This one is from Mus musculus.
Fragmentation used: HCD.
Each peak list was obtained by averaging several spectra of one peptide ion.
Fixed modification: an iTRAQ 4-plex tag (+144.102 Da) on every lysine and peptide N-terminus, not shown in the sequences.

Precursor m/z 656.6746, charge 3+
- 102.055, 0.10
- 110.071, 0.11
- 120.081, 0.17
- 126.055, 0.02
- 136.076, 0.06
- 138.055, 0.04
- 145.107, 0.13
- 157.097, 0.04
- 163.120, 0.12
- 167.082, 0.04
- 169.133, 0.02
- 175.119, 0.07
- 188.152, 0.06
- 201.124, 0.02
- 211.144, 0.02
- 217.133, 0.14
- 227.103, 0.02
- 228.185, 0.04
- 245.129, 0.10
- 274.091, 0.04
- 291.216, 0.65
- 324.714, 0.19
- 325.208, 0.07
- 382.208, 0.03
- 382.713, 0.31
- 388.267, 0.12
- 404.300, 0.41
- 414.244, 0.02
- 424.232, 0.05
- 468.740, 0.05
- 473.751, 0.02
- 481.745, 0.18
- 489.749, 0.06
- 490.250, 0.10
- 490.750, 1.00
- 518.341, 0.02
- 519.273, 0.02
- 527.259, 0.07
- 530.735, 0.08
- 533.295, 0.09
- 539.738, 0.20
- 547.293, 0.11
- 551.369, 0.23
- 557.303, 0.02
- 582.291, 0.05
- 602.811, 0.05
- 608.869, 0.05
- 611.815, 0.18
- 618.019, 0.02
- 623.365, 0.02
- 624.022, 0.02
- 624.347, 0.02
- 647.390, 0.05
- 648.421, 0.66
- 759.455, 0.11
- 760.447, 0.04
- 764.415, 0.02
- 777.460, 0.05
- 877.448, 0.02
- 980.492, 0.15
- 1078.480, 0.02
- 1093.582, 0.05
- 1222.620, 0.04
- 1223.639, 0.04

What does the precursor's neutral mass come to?
It comes to 1967.002 Da, via (m/z − 1.00728) × 3.

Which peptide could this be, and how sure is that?
KYS(+79.97)DTDIEPFLK, 0.98

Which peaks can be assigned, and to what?
imm(E) at 102.055, imm(F) at 120.081, imm(Y) at 136.076, whole tag at 145.107, internal PF-CO at 217.133, internal EP at 227.103, internal PF at 245.129, y1 at 291.216, y4++ at 324.714, b4-H3PO4++ at 382.713, y2 at 404.300, b6-H3PO4++ at 490.750, b6-H2O++ at 530.735, b6++ at 539.738, b7-H3PO4++ at 547.293, y3 at 551.369, y9-NH3++ at 602.811, b8-H3PO4++ at 611.815, p-H3PO4+++ at 624.022, p-H3PO4+++ M+1 at 624.347, y4 at 648.421, y5-H2O at 759.455, y5-H2O M+1 at 760.447, b4-H3PO4 at 764.415, y5 at 777.460, b6-H3PO4 at 980.492, b6 at 1078.480, b7-H3PO4 at 1093.582, b8-H3PO4 at 1222.620, b8-H3PO4 M+1 at 1223.639

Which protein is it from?
Cytoskeleton-associated protein 5 (Ckap5, A2AGT5), residues 1859 to 1870.

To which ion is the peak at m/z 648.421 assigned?
Peak m/z 648.421 -> y4: the last 4 residues (PFLK), charge 1+.

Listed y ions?
y1, y2, y3, y4 and y5.

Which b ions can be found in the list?
b6.